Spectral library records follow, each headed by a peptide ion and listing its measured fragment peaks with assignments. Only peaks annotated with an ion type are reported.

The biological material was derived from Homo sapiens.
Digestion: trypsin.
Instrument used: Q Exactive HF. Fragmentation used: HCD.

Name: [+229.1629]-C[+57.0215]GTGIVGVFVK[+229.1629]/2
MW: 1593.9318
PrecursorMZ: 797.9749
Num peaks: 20
120.0810 12 imm F
230.1703 100 intact tag
362.2057 15 a1
376.2757 42 y1
390.2010 14 b1
447.2220 7 b2
475.3443 15 y2
520.2748 5 a3
548.2701 12 b3
605.2917 33 b4
622.4127 20 y3
690.3806 25 a5
718.3755 33 b5
778.5027 19 y5
817.4435 18 b6
874.4656 27 b7
877.5714 13 y6
945.5389 8 a8
973.5346 19 b8
1120.6025 8 b9
Assignment confidence: 99%